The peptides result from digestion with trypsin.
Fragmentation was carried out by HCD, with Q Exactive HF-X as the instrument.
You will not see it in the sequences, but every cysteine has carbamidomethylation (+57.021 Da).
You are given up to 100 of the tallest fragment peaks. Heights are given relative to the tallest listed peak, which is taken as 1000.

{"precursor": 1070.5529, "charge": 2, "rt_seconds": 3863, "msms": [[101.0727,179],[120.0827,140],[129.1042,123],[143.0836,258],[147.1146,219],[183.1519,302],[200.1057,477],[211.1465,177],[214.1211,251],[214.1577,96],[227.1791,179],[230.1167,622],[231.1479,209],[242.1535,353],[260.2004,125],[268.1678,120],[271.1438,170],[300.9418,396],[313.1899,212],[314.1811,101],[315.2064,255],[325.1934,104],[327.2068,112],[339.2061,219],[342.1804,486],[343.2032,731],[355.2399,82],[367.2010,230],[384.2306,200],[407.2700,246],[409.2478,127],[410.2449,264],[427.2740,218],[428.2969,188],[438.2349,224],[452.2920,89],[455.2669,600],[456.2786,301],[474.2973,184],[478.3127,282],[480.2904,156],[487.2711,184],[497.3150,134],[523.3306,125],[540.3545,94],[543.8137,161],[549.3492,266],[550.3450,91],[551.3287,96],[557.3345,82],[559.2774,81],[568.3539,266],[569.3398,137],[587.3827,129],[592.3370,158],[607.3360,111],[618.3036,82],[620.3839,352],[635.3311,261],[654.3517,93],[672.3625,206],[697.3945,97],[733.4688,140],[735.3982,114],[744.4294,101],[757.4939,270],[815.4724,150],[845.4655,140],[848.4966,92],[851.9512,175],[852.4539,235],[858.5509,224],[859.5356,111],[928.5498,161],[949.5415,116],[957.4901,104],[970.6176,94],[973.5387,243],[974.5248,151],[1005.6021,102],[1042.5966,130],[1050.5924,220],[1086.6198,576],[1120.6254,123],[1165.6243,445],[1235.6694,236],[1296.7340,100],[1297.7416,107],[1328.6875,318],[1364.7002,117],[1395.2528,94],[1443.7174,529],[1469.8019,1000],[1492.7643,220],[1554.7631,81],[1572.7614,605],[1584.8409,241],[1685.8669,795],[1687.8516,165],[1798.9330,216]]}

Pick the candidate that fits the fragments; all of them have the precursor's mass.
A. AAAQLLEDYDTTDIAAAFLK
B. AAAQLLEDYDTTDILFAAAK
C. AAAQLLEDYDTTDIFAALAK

Option: A; peptide: AAAQLLEDYDTTDIAAAFLK.

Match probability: 90%
Annotation:
147.11  y1
260.20  y2
407.27  y3
478.31  y4
549.35  y5
620.38  y6
733.47  y7
848.50  y8
949.54  y9
1050.59  y10
1165.62  y11
1328.69  y12
1443.72  y13
1572.76  y14
1798.93  y16
143.08  b2
214.12  b3
342.18  b4
455.27  b5
568.35  b6
697.39  b7
129.10  y1-H2O
1554.76  y14-H2O
438.23  b5-NH3
550.35  b6-H2O
551.33  b6-NH3
427.27  a5
540.35  a6
271.14  int. AAQ
313.19  int. AQL
327.21  int. IAAA
355.24  int. QLL
384.23  int. AAQL
101.07  imm. Q
120.08  imm. F
Probable second peptide in the scan: TGALITDPSEEVLAEVEVLR [z=2] - b3 230.12, b4 343.20, b6 557.33, b7 672.36, y6 744.43, y7 815.47, y13 1469.80